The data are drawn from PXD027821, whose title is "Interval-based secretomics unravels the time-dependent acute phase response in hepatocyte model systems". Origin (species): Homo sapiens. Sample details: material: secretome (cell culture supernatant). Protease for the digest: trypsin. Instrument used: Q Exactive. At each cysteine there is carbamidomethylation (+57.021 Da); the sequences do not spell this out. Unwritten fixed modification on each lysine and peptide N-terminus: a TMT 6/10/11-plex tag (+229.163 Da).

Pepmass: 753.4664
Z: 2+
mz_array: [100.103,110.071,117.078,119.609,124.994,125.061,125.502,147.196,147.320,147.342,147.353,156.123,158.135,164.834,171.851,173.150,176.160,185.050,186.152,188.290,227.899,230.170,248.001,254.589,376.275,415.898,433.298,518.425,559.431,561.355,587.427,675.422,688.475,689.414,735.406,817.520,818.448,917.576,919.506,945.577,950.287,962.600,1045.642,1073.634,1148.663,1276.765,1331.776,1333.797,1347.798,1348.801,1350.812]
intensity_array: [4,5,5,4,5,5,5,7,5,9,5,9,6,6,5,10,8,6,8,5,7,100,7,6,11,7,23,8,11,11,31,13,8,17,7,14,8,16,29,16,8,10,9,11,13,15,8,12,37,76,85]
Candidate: KTEGAQGK - confident, 99%
Mods: only the fixed ones | Chemical formula: C57[13C]12H119N14[15N]3O19 | Precursor mass error: +0.0 ppm | Intensity explained: 42% | Bonds covered: 6 of 7 | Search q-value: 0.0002 | Source protein: Ribosome-binding protein 1 (RRBP1, Q9P2E9) | Measured neutral mass: 1504.918 Da | Order not fixed by the main ion series: G4-A5
Peak labels:
376.275 y1
433.298 y2
561.355 y3
689.414 y5
818.448 y6
919.506 y7
587.427 b1
688.475 b2
817.520 b3
945.577 b5
1073.634 b6
559.431 a1
917.576 a5
1045.642 a6
230.170 whole tag